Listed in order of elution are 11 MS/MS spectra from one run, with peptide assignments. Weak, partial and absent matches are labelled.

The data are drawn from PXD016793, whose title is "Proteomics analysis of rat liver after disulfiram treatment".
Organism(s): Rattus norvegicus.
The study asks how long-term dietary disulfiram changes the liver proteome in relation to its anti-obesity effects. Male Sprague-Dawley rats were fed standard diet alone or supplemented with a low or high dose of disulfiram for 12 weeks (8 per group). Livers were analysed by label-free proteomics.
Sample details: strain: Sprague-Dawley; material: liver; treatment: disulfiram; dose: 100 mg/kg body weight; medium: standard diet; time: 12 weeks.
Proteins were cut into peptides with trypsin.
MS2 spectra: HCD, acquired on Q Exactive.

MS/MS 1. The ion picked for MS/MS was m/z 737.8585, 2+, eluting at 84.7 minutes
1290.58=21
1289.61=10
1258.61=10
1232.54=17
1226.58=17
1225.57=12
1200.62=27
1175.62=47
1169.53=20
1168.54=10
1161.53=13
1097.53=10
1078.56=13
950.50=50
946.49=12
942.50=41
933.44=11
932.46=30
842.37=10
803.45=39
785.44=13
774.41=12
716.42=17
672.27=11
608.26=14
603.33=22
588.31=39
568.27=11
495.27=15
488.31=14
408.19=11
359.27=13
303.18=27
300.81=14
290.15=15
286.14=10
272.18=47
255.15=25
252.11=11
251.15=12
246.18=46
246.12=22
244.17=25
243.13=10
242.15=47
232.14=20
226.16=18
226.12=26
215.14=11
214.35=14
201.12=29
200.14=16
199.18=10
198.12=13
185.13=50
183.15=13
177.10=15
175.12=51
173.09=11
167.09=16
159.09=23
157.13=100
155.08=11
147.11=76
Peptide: ALEN(-17.03)NM(+15.99)SLDEIVK (confidence 35%); else ALENN(-17.03)M(+15.99)SLDEIVK (confidence 35%)
The fragments leave the site open.
Marked peaks (first sequence): a2 (157.13), y1 (147.11), y8 (950.50), b2 (185.13), y2 (246.18), y7 (803.45), y5 (603.33), y11 (1290.58), y6 (716.42), y4 (488.31), b6-CH4SO (608.26), y7-H2O (785.44), y3 (359.27), y10 (1161.53), y8-NH3 (933.44), b6 (672.27)

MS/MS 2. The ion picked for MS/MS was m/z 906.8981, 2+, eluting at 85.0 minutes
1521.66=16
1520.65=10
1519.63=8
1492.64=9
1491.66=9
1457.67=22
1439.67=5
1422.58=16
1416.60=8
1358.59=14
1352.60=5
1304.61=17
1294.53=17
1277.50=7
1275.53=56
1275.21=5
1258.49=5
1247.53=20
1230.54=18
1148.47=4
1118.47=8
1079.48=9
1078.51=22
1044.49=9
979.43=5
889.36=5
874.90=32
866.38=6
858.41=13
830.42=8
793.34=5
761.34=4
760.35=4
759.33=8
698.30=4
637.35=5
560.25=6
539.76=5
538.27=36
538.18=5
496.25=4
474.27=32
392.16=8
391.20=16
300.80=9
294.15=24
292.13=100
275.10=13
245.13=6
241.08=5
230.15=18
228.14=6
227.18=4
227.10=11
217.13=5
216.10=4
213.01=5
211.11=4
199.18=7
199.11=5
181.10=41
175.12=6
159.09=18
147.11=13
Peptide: YQVQSQENFEPFM(+15.99)K plus a sodium ion in place of a proton (+21.982 Da), site not determined (confidence 40%)
Marked peaks: b2 (292.13), b10 (1275.53), y4 (538.27), y4-CH4SO (474.27), prec-CH4SO++ (874.90), y2 (294.15), y12-CH4SO (1457.67), a10 (1247.53), y2-CH4SO (230.15), y10-CH4SO (1230.54), y10 (1294.53), y12 (1521.66), b3 (391.20), y11 (1422.58), b2-NH3 (275.10), y1 (147.11), b12 (1519.63), int. PFM(+15.99) (392.16), y10-NH3 (1277.50), b10-NH3 (1258.49), y12++ (761.34)

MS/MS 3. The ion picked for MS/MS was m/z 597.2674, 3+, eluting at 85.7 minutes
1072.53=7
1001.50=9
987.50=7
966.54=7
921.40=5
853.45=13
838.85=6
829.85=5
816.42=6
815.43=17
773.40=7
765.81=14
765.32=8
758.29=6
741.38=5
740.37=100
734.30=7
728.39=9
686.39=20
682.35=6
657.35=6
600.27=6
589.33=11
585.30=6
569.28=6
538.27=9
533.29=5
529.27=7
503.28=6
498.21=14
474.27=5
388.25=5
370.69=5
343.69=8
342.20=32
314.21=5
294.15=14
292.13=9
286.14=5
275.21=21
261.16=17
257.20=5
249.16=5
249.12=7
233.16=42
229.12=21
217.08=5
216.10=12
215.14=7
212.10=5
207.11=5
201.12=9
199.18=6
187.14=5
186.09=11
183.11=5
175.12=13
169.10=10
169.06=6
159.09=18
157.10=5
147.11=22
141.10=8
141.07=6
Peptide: LFLEYTDTSYEDKK with a calcium ion in place of two protons (+37.947 Da) (unlocalised) (confidence 40%)
Marked peaks: a2 (233.16), y1 (147.11), y2 (275.21), b2 (261.16), y12++ (765.32), b4 (503.28), y13++ (838.85), y13-H2O++ (829.85), y2-H2O (257.20)

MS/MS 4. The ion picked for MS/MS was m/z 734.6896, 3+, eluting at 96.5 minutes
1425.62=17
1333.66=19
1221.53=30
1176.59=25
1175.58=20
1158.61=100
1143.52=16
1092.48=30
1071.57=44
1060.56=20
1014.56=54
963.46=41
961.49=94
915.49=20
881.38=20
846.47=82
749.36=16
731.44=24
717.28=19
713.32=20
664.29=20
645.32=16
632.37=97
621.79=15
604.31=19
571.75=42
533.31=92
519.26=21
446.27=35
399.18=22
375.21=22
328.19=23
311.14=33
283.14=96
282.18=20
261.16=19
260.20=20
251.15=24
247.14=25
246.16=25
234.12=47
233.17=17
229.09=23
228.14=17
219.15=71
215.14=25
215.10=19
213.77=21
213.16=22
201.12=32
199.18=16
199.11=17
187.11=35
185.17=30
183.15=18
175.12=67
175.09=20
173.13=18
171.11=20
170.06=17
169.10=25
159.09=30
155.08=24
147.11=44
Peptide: NFHFVHSSADVDS(+27.99)VVSGTLR (confidence 90%)
Marked peaks: y6 (632.37), y9 (961.49), y5 (533.31), y8 (846.47), y1 (175.12), a2 (234.12), b10++ (571.75), y4 (446.27), y7 (731.44), b3 (399.18), y10 (1060.56), y13 (1333.66), b5 (645.32)

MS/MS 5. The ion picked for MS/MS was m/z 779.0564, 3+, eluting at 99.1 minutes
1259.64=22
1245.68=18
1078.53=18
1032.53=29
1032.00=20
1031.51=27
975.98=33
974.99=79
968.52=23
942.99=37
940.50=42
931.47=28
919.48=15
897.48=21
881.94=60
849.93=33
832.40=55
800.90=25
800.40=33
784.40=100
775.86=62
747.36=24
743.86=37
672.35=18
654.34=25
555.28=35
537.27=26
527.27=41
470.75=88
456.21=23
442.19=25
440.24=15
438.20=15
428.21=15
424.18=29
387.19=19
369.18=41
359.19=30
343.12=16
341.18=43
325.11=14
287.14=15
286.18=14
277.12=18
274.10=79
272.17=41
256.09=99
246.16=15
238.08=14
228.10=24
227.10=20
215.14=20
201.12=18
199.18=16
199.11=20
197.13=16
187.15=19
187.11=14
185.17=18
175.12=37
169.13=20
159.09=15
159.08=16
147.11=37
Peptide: N(-17.03)GTISVVLGGDHSM(+15.99)AIGSISGHAR (confidence 70%)
Marked peaks: y8 (784.40), b3 (256.09), y20-H2O++ (974.99), y16-H2O++ (775.86), y18-H2O++ (881.94), y17-H2O++ (832.40), a4 (341.18), y5 (527.27), b4 (369.18), y1 (175.12), b6 (555.28), int. GTIS (359.19), y19-H2O++ (931.47), y21-H2O++ (1031.51), b6-H2O (537.27), b7 (654.34), a3 (228.10), b5 (456.21), y10 (968.52), y9 (897.48), int. TI (215.14), int. TI-CO (187.15), int. IS (201.12), int. TI-H2O (197.13), int. GT (159.08), y4 (440.24), a5 (428.21), y2 (246.16), b5-H2O (438.20), int. SV (187.11), int. SVV (286.18), b3-H2O (238.08)

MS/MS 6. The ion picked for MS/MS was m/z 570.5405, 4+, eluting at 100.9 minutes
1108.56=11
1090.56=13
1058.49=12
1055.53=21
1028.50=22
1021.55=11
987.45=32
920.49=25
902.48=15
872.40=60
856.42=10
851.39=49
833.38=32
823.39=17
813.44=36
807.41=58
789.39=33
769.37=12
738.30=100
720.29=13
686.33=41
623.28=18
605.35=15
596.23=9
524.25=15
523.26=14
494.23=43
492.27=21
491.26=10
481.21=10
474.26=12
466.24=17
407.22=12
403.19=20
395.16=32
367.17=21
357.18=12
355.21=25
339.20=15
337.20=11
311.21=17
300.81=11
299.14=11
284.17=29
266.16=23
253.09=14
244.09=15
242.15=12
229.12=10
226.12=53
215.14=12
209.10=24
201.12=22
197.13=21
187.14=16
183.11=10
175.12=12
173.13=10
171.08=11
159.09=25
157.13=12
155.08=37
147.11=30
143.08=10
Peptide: not identified

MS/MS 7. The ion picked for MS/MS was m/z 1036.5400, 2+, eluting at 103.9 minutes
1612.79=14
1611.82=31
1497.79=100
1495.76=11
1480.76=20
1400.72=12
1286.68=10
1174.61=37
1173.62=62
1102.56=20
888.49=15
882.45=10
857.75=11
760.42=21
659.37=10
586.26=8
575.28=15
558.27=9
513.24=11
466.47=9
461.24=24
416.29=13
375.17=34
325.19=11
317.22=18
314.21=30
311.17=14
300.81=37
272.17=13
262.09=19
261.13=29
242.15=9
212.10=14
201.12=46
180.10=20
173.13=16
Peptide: TVLM(+15.99)NPNIAS(+27.99)VQTNEVGLK (confidence 85%)
Marked peaks: y14 (1497.79), y11 (1173.62), b2 (201.12), int. LM(+15.99)N (375.17), y15 (1611.82), b3 (314.21), int. LM(+15.99) (261.13), b4 (461.24), y7 (760.42), y10 (1102.56), y14-NH3 (1480.76), int. M(+15.99)N (262.09), y3 (317.22), a2 (173.13), y8 (888.49), b5 (575.28), int. NP (212.10), y4 (416.29), y13 (1400.72), int. PNI (325.19), b8-NH3 (882.45), y12 (1286.68), y6 (659.37), b5-NH3 (558.27)

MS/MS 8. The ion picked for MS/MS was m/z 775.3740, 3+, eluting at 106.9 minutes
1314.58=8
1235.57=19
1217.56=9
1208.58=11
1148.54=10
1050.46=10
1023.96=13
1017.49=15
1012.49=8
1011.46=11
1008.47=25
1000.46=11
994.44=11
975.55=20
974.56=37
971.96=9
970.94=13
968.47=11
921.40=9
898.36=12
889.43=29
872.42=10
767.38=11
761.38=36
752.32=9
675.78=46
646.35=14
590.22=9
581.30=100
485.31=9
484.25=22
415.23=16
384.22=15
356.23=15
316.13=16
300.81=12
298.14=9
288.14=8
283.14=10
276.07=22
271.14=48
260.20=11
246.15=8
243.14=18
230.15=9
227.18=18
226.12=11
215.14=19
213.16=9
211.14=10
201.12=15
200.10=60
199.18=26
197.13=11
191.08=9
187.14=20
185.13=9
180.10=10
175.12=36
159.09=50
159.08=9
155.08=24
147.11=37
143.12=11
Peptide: AGAAIVGVNC(+57.02)HFDPSTSLQTIK with a calcium ion in place of two protons (+37.947 Da) (unlocalised) (confidence 40%)
Marked peaks: b3 (200.10), b4 (271.14), b13++ (675.78), y9 (974.56), y1 (147.11), a4 (243.14), a5 (356.23), b5 (384.22), b20-H2O++ (1023.96), y17++ (970.94), y2 (260.20)

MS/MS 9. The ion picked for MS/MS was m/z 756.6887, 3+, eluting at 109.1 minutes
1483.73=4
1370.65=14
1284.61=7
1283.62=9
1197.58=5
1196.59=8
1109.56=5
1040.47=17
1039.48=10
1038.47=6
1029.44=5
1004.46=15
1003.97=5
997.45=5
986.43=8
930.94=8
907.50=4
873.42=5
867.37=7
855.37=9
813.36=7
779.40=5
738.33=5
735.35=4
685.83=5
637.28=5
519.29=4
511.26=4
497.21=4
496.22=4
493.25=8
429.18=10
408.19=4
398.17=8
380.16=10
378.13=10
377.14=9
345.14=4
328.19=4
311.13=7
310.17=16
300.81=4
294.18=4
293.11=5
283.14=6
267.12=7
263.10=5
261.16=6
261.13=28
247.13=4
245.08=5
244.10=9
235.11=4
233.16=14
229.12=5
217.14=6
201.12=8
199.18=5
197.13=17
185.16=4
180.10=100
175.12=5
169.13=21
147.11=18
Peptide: LM(+15.99)FN(+0.98)DFLSSSSDKQNNLYK (confidence 98%)
Marked peaks: b2 (261.13), y1 (147.11), b2-CH4SO (197.13), y2 (310.17), y17++ (1004.46), y12 (1370.65), int. FN(+0.98)D (378.13), y11 (1283.62), y10 (1196.59), y16++ (930.94), y6 (779.40), y9 (1109.56), y12++ (685.83), y15++ (873.42), y13 (1483.73), y4-H2O (519.29), y7 (907.50), b3 (408.19), prec-CH4SO+++ (735.35)

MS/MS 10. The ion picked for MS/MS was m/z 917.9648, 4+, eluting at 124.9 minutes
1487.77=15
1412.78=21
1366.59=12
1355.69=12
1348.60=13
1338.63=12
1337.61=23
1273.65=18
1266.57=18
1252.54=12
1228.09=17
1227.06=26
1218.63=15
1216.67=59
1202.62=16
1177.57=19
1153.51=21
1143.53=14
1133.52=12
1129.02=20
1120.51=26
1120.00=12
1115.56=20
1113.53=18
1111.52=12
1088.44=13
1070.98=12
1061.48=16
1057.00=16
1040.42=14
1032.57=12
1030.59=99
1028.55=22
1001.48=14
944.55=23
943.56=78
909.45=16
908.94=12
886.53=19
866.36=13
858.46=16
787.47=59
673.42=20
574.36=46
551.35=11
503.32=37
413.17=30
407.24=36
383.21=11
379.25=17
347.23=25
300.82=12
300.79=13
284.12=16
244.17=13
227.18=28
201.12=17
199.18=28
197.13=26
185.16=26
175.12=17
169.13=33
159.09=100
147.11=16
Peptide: LGVHPLSC(+57.02)HGW(+31.99)VLGEHGDSSVPVWSGVNVAGVSLK (confidence 30%)
Marked peaks: imm(W) (159.09), y11 (1030.59), y10 (943.56), y8 (787.47), y12 (1216.67), y6 (574.36), y5 (503.32), b4 (407.24), int. VP-CO (169.13), int. VP (197.13), b21-H2O++ iso1 (1120.51), b23++ (1227.06), y3 (347.23), y14 (1412.78), y7 (673.42), b21++ (1129.02), b22++ (1177.57), y9 (886.53), int. LS (201.12), a4 (379.25), b25+++ (909.45), y1 (147.11), b21-H2O++ (1120.00), int. PVW (383.21)

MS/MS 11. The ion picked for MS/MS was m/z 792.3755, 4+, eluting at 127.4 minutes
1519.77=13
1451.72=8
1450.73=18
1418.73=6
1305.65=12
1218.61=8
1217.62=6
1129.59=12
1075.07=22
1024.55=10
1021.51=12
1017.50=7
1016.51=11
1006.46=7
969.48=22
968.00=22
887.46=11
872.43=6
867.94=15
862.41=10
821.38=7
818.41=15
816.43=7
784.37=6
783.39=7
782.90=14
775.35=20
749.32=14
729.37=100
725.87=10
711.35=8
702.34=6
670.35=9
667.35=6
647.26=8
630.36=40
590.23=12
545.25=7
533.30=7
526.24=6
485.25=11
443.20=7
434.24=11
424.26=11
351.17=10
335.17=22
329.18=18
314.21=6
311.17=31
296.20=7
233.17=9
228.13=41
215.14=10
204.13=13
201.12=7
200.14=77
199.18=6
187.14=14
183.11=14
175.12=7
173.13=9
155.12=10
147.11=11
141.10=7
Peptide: FLSHC(+47.98)LLVTLAC(+57.02)HHPGDFTPAMHASLDK (confidence 35%)
Marked peaks: y9 (969.48), b6 (749.32), b4 (485.25), y1 (147.11), b7 (862.41), a2 (233.17), y6 (670.35), y7-H2O (783.39), y5 (533.30), y11 (1217.62), y19+++ (702.34), y7-NH3 (784.37), y8 (872.43)